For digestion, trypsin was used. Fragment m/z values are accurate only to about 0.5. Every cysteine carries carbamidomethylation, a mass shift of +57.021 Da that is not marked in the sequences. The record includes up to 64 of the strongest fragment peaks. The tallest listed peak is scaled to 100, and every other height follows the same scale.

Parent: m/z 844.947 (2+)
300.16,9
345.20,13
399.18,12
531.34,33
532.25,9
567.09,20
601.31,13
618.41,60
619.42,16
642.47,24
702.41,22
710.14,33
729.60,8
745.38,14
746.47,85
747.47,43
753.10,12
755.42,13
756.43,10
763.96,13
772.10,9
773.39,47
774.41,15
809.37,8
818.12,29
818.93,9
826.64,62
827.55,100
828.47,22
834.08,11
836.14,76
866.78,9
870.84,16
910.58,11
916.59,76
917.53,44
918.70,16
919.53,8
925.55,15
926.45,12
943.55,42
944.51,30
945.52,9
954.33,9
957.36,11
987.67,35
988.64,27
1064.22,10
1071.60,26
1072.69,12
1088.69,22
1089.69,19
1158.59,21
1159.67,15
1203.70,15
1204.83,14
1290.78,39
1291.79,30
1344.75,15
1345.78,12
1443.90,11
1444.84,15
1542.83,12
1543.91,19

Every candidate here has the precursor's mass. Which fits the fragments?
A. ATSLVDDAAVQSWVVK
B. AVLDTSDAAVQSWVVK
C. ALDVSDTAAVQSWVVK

Choice C, ALDVSDTAAVQSWVVK. Matches among the b and y ions: 15 for A, 17 for B and 22 for C.

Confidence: high, 99%
Assignments: {"300.16": "b3", "345.20": "y3", "399.18": "b4", "531.34": "y4", "532.25": "y4 iso1", "601.31": "b6", "618.41": "y5", "619.42": "y5 iso1", "702.41": "b7", "746.47": "y6", "747.47": "y6 iso1", "753.10": "y14(2+)", "755.42": "b8-18", "773.39": "b8", "774.41": "b8 iso1", "827.55": "y7-18", "836.14": "precursor-18(2+)", "916.59": "y8", "917.53": "y8 iso1", "925.55": "b10-18", "943.55": "b10", "944.51": "b10 iso1", "987.67": "y9", "988.64": "y9 iso1", "1071.60": "b11", "1072.69": "b11 iso1", "1088.69": "y10", "1158.59": "b12", "1159.67": "b12 iso1", "1203.70": "y11", "1204.83": "y11 iso1", "1290.78": "y12", "1291.79": "y12 iso1", "1344.75": "b13", "1345.78": "b13 iso1", "1443.90": "b14", "1542.83": "b15"}